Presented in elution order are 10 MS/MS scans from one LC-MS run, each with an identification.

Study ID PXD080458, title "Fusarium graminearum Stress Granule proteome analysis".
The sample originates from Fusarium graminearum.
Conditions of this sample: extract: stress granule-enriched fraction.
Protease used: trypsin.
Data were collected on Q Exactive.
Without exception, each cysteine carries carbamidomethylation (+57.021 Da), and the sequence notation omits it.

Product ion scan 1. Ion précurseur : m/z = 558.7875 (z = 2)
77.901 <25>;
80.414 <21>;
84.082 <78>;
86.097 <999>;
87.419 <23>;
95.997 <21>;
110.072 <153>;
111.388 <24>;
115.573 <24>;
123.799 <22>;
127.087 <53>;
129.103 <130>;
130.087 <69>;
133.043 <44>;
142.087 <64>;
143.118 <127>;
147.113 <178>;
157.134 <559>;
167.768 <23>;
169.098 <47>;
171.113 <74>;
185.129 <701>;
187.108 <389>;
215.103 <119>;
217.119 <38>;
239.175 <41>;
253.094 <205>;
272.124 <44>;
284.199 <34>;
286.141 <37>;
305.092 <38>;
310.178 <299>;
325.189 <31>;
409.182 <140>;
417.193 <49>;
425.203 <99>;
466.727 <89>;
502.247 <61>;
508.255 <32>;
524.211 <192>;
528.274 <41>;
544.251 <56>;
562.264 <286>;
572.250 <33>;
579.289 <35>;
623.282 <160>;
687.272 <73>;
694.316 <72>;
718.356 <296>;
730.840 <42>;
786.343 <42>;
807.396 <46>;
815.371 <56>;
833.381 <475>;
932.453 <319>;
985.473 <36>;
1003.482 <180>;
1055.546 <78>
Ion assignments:
* 84.082 = imm. K-NH3
* 86.097 = imm. L/I
* 110.072 = imm. H
* 129.103 = y1-H2O
* 130.087 = y1-NH3
* 143.118 = AV-CO internal
* 147.113 = y1
* 157.134 = a2
* 171.113 = AV internal
* 185.129 = b2
* 187.108 = VD-CO internal
* 215.103 = VD internal
* 253.094 = HD internal
* 272.124 = VDG internal
* 284.199 = b3
* 286.141 = AVD internal
* 310.178 = y2
* 409.182 = DGVH internal
* 417.193 = y7(2+)
* 425.203 = y3
* 466.727 = y8(2+)
* 502.247 = y9(2+)
* 544.251 = y4-H2O
* 562.264 = y4
* 718.356 = y6
* 807.396 = b8
* 815.371 = y7-H2O
* 833.381 = y7
* 932.453 = y8
* 985.473 = y9-H2O
* 1003.482 = y9
Peptide call: LAVDGVHDYK [99%]
Calculated monoisotopic mass: 1115.5611 Da | Bonds covered: 8 of 9

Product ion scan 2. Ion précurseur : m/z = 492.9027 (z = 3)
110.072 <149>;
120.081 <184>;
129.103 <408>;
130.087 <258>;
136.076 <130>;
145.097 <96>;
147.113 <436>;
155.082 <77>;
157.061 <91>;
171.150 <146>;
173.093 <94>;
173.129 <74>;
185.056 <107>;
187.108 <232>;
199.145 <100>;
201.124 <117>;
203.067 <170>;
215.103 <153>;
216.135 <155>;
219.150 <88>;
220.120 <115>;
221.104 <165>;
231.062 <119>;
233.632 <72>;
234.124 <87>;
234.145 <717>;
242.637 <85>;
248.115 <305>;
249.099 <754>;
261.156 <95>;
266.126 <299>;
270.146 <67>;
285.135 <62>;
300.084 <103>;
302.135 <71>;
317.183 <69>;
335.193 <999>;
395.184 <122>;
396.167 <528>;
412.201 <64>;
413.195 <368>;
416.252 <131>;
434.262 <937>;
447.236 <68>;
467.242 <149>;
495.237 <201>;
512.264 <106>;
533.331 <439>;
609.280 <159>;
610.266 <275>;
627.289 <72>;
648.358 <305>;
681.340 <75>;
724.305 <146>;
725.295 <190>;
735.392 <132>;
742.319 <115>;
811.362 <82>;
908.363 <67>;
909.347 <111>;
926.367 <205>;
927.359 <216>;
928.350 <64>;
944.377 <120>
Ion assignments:
* 110.072 = imm. H
* 120.081 = imm. F
* 129.103 = y1-H2O
* 130.087 = y1-NH3
* 147.113 = y1
* 171.150 = VV-CO internal
* 173.129 = VT-CO internal
* 185.056 = DS-H2O internal
* 187.108 = VD-CO internal
* 199.145 = VV internal
* 201.124 = VT internal
* 203.067 = DS internal
* 215.103 = VD internal
* 216.135 = y2-H2O
* 231.062 = DD internal
* 234.145 = y2
* 248.115 = b2-H2O
* 249.099 = b2-NH3
* 266.126 = b2
* 285.135 = HF internal
* 302.135 = SDV internal
* 317.183 = y3-H2O
* 335.193 = y3
* 395.184 = b3-H2O
* 396.167 = b3-NH3
* 413.195 = b3
* 416.252 = y4-H2O
* 434.262 = y4
* 495.237 = b4-NH3
* 512.264 = b4
* 533.331 = y5
* 609.280 = b5-H2O
* 610.266 = b5-NH3
* 627.289 = b5
* 648.358 = y6
* 724.305 = b6-H2O
* 725.295 = b6-NH3
* 735.392 = y7
* 742.319 = b6
* 926.367 = b8-H2O
* 927.359 = b8-NH3
* 944.377 = b8
Peptide call: QHFVDDSDVVTSK [99%]
Calculated monoisotopic mass: 1475.6892 Da | Bonds covered: 11 of 12

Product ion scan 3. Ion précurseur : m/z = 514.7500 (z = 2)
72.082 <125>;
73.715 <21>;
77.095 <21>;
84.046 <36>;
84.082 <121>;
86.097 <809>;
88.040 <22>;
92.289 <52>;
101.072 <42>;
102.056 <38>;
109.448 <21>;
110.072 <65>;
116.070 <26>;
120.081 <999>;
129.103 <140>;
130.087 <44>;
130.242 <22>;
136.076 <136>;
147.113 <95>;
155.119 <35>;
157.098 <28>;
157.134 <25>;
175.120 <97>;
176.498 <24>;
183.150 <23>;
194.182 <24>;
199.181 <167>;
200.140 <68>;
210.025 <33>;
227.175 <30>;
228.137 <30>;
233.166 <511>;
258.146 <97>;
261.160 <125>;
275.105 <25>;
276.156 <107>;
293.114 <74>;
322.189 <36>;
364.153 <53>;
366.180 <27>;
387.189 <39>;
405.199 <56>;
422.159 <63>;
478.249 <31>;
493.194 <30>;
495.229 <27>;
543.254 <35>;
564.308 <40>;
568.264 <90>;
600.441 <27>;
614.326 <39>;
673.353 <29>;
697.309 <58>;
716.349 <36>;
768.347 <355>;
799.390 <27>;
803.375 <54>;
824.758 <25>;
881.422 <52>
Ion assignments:
* 84.046 = imm. E-H2O
* 84.082 = imm. K-NH3
* 86.097 = imm. L/I
* 102.056 = imm. E
* 120.081 = imm. F
* 129.103 = y1-H2O
* 130.087 = y1-NH3
* 136.076 = imm. Y
* 147.113 = y1
* 233.166 = a2
* 258.146 = y2-H2O
* 261.160 = b2
* 275.105 = EY-H2O internal
* 276.156 = y2
* 293.114 = EY internal
* 364.153 = AEY internal
* 387.189 = y3-H2O
* 405.199 = y3
* 422.159 = EYE internal
* 493.194 = AEYE internal
* 568.264 = y4
* 697.309 = y5
* 768.347 = y6
* 881.422 = y7
Peptide call: FLAEYEEK [99%]
Calculated monoisotopic mass: 1027.4862 Da | Bonds covered: 7 of 7

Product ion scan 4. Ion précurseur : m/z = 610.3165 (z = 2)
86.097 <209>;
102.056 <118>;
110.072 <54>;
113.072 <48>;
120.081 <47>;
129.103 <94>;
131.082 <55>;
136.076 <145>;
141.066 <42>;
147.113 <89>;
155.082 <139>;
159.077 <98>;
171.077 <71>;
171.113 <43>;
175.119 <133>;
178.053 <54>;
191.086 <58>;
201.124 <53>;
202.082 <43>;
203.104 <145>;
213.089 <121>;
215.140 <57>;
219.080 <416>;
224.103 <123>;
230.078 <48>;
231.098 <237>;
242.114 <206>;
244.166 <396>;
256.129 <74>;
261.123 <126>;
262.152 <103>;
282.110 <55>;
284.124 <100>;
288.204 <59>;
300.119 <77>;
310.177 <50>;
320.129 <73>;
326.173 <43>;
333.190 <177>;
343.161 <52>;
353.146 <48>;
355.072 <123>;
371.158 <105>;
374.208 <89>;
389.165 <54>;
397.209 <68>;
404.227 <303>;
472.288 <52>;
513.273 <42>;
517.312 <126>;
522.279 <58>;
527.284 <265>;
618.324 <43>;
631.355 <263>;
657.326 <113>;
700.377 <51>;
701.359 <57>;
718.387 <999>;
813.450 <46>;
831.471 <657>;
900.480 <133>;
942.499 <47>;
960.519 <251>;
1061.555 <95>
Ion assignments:
* 86.097 = imm. L/I
* 102.056 = imm. E
* 131.082 = a2
* 141.066 = b2-H2O
* 159.077 = b2
* 175.119 = y1
* 201.124 = LS internal
* 202.082 = SN internal
* 203.104 = TE-CO internal
* 213.089 = TE-H2O internal
* 231.098 = TE internal
* 242.114 = b3-H2O
* 262.152 = y2
* 333.190 = y3
* 371.158 = b4-H2O
* 389.165 = b4
* 404.227 = y4
* 517.312 = y5
* 522.279 = y10-H2O(2+)
* 631.355 = y6
* 700.377 = y7-H2O
* 701.359 = y7-NH3
* 718.387 = y7
* 831.471 = y8
* 942.499 = y9-H2O
* 960.519 = y9
* 1061.555 = y10
Peptide call: ASTELSNLAASR [99%]
Calculated monoisotopic mass: 1218.6204 Da | Bonds covered: 10 of 11

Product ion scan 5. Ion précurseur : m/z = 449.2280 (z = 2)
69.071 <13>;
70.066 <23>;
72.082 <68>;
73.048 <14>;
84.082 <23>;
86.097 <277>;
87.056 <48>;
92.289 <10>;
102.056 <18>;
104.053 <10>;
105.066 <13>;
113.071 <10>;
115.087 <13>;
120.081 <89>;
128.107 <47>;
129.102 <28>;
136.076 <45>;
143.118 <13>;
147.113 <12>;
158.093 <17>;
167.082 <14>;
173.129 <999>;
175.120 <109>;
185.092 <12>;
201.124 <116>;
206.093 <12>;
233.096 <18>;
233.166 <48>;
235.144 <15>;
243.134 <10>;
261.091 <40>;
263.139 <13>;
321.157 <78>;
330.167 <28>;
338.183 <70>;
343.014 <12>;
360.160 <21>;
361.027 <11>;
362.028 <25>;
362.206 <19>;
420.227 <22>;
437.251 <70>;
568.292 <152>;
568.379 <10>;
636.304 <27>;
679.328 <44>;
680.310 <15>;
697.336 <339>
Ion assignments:
* 72.082 = imm. V
* 86.097 = imm. L/I
* 102.056 = imm. E
* 104.053 = imm. M
* 136.076 = imm. Y
* 158.093 = y1-NH3
* 173.129 = a2
* 175.120 = y1
* 201.124 = b2
* 233.096 = EM-CO internal
* 235.144 = VY-CO internal
* 243.134 = IE internal
* 261.091 = EM internal
* 263.139 = VY internal
* 321.157 = y2-NH3
* 330.167 = b3
* 338.183 = y2
* 360.160 = EMV internal
* 420.227 = y3-NH3
* 437.251 = y3
* 568.292 = y4
* 679.328 = y5-H2O
* 680.310 = y5-NH3
* 697.336 = y5
Peptide call: SIEMVYR [99%]
Calculated monoisotopic mass: 896.4426 Da | Bonds covered: 5 of 6

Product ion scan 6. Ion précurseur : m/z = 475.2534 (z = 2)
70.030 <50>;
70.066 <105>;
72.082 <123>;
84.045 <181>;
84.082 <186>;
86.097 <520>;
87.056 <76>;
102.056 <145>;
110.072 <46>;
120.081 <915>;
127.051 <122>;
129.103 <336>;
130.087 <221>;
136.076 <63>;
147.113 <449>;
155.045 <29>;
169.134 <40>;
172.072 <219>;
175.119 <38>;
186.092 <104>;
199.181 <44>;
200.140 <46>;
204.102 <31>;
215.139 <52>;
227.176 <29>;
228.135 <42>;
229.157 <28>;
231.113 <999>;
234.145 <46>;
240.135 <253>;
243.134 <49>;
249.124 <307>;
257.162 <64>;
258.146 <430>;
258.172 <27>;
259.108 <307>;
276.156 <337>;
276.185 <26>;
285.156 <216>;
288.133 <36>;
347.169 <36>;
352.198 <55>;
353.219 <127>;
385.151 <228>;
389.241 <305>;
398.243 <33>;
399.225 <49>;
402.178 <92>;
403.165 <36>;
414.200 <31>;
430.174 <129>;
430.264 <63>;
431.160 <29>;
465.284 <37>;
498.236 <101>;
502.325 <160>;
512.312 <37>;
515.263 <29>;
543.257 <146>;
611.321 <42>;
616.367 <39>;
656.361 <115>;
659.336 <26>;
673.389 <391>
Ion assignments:
* 84.045 = imm. E-H2O
* 84.082 = imm. K-NH3
* 86.097 = imm. L/I
* 87.056 = imm. N
* 102.056 = a1
* 120.081 = imm. F
* 129.103 = y1-H2O
* 130.087 = y1-NH3
* 147.113 = y1
* 172.072 = GN internal
* 199.181 = II-CO internal
* 200.140 = NI-CO internal
* 227.176 = II internal
* 228.135 = NI internal
* 243.134 = IE internal
* 249.124 = a2
* 258.146 = y2-H2O
* 259.108 = b2-H2O
* 276.156 = y2
* 285.156 = GNI internal
* 389.241 = y3
* 398.243 = GNII internal
* 430.174 = b4-H2O
* 431.160 = b4-NH3
* 502.325 = y4
* 543.257 = b5-H2O
* 616.367 = y5
* 656.361 = y6-NH3
* 673.389 = y6
Peptide call: EFGNIIEK [99%]
Calculated monoisotopic mass: 948.4916 Da | Bonds covered: 6 of 7
Likely co-fragmented peptide: LTHLVLSDNPVSK, 3+, precursor 474.94. Ions: b2 215.139, y2 234.145, b3 352.198, y4 430.264, b4 465.284, y6 659.336

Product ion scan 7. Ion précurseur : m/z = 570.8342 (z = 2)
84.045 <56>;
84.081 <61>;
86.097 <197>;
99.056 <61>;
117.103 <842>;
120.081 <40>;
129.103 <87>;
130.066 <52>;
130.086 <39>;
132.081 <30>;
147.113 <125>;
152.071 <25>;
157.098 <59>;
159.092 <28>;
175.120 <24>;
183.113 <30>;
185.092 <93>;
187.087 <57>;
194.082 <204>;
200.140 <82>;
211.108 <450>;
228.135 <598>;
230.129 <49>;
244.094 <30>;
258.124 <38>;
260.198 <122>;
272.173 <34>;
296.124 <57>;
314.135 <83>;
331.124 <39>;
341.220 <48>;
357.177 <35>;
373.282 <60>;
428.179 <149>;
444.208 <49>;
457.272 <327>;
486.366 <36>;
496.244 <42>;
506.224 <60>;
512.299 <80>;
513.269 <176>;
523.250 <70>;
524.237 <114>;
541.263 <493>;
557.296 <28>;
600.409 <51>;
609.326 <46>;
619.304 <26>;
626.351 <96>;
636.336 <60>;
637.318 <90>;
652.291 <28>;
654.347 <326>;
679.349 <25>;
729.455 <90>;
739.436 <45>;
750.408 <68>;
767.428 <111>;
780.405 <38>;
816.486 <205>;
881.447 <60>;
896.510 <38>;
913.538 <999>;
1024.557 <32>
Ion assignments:
* 84.045 = imm. E-H2O
* 84.081 = imm. K-NH3
* 86.097 = imm. L/I
* 129.103 = y1-H2O
* 130.086 = y1-NH3
* 147.113 = y1
* 157.098 = PS-CO internal
* 185.092 = PS internal
* 200.140 = a2
* 211.108 = b2-NH3
* 228.135 = b2
* 244.094 = EN internal
* 260.198 = y2
* 296.124 = PSE-H2O internal
* 314.135 = PSE internal
* 331.124 = SEN internal
* 341.220 = NLI internal
* 357.177 = ENL internal
* 373.282 = y3
* 428.179 = PSEN internal
* 444.208 = SENL internal
* 457.272 = y8(2+)
* 486.366 = y4
* 512.299 = y9-H2O(2+)
* 513.269 = a5
* 523.250 = b5-H2O
* 524.237 = b5-NH3
* 541.263 = b5
* 600.409 = y5
* 654.347 = PSENLI internal
* 729.455 = y6
* 816.486 = y7
* 896.510 = y8-NH3
* 913.538 = y8
Peptide call: VQPSENLIIK [99%]
Calculated monoisotopic mass: 1139.6550 Da | Bonds covered: 8 of 9

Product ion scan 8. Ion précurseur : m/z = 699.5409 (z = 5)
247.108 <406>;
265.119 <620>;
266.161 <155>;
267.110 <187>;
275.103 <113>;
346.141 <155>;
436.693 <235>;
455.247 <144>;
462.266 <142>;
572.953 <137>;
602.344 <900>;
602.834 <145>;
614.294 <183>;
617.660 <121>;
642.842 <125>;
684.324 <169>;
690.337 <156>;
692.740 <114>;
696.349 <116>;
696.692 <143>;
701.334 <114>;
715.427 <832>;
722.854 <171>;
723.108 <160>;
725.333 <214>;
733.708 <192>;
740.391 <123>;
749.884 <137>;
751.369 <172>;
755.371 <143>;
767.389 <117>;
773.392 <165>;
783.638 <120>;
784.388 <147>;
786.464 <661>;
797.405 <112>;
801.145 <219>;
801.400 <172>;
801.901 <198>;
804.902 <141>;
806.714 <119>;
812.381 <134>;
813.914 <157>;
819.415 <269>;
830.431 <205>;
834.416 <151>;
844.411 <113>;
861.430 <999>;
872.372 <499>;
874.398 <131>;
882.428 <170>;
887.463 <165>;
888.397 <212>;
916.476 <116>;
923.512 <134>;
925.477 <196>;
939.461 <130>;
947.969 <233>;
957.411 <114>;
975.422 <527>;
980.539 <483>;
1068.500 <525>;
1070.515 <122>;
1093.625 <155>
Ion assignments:
* 265.119 = a2
* 266.161 = HK internal
* 267.110 = EH internal
* 275.103 = b2-H2O
* 346.141 = b3-H2O
* 462.266 = y8(2+)
* 602.344 = y5
* 602.834 = y11-NH3(2+)
* 696.692 = y18(3+)
* 715.427 = y6
* 725.333 = b6-H2O
* 786.464 = y7
* 834.416 = y22(3+)
* 861.430 = y15(2+)
* 888.397 = b7-H2O
* 916.476 = y16-H2O(2+)
* 923.512 = y8
* 925.477 = y16(2+)
* 975.422 = b8-H2O
* 980.539 = y9
* 1093.625 = y10
Peptide call: EYALEHYSPSTQTHKPQCDQLGHALGAWLR [90%]
Calculated monoisotopic mass: 3492.6633 Da | Bonds covered: 10 of 29

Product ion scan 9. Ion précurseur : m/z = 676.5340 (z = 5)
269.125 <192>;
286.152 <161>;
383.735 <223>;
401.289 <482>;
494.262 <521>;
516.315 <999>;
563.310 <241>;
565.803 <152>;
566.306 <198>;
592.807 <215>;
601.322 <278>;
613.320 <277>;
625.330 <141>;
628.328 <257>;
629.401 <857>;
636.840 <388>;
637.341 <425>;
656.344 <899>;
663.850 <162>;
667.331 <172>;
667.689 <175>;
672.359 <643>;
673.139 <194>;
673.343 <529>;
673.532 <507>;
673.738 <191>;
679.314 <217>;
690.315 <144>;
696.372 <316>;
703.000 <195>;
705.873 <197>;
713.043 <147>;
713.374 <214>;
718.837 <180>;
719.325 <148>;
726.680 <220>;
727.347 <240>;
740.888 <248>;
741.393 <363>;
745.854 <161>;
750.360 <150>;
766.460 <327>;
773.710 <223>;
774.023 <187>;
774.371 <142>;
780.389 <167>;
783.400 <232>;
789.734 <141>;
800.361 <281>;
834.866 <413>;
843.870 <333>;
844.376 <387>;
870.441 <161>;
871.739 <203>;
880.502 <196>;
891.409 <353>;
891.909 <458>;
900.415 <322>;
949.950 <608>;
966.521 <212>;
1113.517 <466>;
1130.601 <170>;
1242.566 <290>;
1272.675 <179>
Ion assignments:
* 269.125 = b2-NH3
* 286.152 = b2
* 383.735 = y6(2+)
* 401.289 = y3
* 494.262 = y13(3+)
* 516.315 = y4
* 565.803 = y9(2+)
* 566.306 = y9(2+) isotope
* 592.807 = y10-NH3(2+)
* 601.322 = y10(2+)
* 625.330 = b5
* 628.328 = y11-NH3(2+)
* 629.401 = y5
* 636.840 = y11(2+)
* 637.341 = y11(2+) isotope
* 663.850 = y12-NH3(2+)
* 672.359 = y12(2+)
* 673.139 = p-NH3(5+)
* 673.343 = p-NH3(5+) isotope
* 690.315 = b12(2+)
* 696.372 = b6
* 703.000 = b19(3+)
* 713.043 = y19(3+)
* 713.374 = y19(3+) isotope
* 726.680 = b20(3+)
* 740.888 = y13(2+)
* 741.393 = y13(2+) isotope
* 750.360 = b21(3+)
* 766.460 = y6
* 783.400 = b7
* 800.361 = b14(2+)
* 834.866 = b15-H2O(2+)
* 843.870 = b15(2+)
* 844.376 = b15(2+) isotope
* 870.441 = b8
* 871.739 = b24(3+)
* 880.502 = y7
* 891.409 = b16-H2O(2+)
* 891.909 = b16-NH3(2+)
* 900.415 = b16(2+)
* 949.950 = b17(2+)
* 1113.517 = b10
* 1130.601 = y9
* 1242.566 = b11
* 1272.675 = y11
Peptide call: ERPELASSQDEHGYSLVHAAASYNHLDLLR [99%]
Calculated monoisotopic mass: 3377.6389 Da | Bonds covered: 21 of 29

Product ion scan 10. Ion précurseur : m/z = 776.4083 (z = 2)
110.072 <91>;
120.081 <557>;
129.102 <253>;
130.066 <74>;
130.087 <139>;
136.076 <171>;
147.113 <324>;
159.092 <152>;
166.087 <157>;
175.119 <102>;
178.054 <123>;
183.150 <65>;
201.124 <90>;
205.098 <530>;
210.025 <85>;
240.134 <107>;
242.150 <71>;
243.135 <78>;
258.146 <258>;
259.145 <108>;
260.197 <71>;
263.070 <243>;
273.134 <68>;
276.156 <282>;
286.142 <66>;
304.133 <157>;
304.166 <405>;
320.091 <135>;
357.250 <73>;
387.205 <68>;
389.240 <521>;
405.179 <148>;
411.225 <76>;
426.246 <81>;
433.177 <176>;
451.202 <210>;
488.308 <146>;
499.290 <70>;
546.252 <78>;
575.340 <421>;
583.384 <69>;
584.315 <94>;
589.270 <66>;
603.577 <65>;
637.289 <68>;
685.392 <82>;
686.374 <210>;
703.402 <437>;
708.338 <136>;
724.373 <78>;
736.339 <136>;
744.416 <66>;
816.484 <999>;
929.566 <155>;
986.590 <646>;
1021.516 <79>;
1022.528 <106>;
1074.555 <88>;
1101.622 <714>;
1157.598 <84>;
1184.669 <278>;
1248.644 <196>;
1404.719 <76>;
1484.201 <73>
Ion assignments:
* 120.081 = imm. F
* 129.102 = y1-H2O
* 130.087 = y1-NH3
* 147.113 = y1
* 205.098 = b2
* 242.150 = IQ internal
* 243.135 = LE internal
* 258.146 = y2-H2O
* 263.070 = M(+15.99)D internal
* 276.156 = y2
* 286.142 = DGI internal
* 304.133 = GVM(+15.99) internal
* 304.166 = b3
* 320.091 = M(+15.99)DG internal
* 387.205 = b4-CH4SO
* 389.240 = y3
* 433.177 = M(+15.99)DGI internal
* 451.202 = b4
* 488.308 = y4
* 575.340 = y5
* 685.392 = y6-H2O
* 686.374 = y6-NH3
* 703.402 = y6
* 708.338 = a7
* 736.339 = b7
* 816.484 = y7
* 929.566 = y8
* 986.590 = y9
* 1101.622 = y10
* 1248.644 = y11
Peptide call: FGVM(+15.99)DGIIQSVLEK [99%]
Calculated monoisotopic mass: 1550.8014 Da | Bonds covered: 12 of 13